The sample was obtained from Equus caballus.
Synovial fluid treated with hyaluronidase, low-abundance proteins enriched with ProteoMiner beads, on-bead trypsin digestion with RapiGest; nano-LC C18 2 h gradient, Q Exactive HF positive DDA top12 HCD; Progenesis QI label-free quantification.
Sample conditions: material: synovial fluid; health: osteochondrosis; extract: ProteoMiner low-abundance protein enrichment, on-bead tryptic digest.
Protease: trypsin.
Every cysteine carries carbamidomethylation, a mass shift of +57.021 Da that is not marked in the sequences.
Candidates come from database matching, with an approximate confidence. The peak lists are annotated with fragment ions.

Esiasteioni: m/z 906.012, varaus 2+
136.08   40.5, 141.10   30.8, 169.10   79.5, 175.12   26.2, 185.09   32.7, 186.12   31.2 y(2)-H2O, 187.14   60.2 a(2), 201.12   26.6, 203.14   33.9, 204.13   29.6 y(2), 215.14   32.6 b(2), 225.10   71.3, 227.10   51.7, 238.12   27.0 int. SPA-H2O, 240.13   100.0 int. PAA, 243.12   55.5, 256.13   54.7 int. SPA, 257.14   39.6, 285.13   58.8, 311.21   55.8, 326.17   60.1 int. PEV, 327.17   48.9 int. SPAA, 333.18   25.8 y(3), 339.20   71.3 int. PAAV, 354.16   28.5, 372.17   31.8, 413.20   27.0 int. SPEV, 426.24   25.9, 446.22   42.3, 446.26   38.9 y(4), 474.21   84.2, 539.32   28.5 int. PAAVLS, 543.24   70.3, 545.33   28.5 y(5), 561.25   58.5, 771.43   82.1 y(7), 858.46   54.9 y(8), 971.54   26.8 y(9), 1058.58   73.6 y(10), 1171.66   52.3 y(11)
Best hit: TLSPAAVLSLSPEVIEGK (very high)
Chemical formula: C81H139N19O27
Calculated monoisotopic mass: 1810.0088 Da
Explained intensity: 50%
Precursor neutral mass: 1810.009 Da
Stretches of unproven order: T1-L2, S3-V7, P12-E13, G17-K18